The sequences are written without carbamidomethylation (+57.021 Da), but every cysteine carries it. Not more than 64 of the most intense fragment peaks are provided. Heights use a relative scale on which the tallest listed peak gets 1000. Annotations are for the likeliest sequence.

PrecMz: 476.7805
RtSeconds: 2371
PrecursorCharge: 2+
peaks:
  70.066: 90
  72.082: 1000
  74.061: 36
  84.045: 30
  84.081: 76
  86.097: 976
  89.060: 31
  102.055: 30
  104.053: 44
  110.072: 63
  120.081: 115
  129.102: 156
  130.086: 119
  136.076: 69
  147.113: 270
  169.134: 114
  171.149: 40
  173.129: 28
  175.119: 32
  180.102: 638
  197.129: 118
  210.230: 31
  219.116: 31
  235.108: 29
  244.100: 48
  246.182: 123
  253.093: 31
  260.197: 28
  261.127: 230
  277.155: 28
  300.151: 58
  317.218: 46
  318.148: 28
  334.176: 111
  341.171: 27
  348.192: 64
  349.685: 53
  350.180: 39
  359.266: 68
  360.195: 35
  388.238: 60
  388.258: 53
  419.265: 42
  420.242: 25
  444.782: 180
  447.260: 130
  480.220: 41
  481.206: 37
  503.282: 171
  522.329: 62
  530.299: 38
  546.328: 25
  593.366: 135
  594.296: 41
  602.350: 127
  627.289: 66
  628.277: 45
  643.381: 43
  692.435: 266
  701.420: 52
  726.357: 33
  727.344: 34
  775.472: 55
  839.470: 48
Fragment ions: {"V immonium": 72.082, "K-17 immonium": 84.081, "L/I immonium": 86.097, "M immonium": 104.053, "y1-18": 129.102, "y1-17": 130.086, "Y immonium": 136.076, "y1": 147.113, "b2-64": 197.129, "AY internal": 235.108, "y2": 246.182, "b2": 261.127, "YL internal": 277.155, "M[Oxidation]VA internal": 318.148, "VAY internal": 334.176, "AYL internal": 348.192, "y3": 359.266, "b3": 360.195, "y7-64^2+": 388.238, "y7^2+": 420.242, "prec-64^2+": 444.782, "VAYL internal": 447.260, "y4": 522.329, "b5-64": 530.299, "y5": 593.366, "b5": 594.296, "b6-64": 643.381, "y6": 692.435, "y7-64": 775.472, "y7": 839.470}
Suggested sequence: LM[Oxidation]VAYLVK
Chance of being right: 99%
Mods: oxidation on M2
Formula: C45H77N9O11S
Calculated monoisotopic mass: 951.5463 Da
Matched intensity: 66%
Bonds covered: 7 of 7
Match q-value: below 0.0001
Protein: ABC-type transporter, periplasmic component: PAAT family (H16_A0772, Q0KDK2)
Residues: 198-205
Observed mass: 951.546 Da
Order not fixed by the main ion series: none

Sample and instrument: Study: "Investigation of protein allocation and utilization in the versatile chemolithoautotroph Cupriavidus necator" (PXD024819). Sampled organism(s): Cupriavidus necator H16. Experimental condition: strain: H16 (DSM 428); genome: GCA_000009285.2; material: whole cells; setting: chemostat steady state; medium: minimal medium, ammonium limitation (fructose carbon source); dilution rate: 0.25 per hour. Protein cleavage by trypsin. Instrument and fragmentation method: Q Exactive HF, HCD.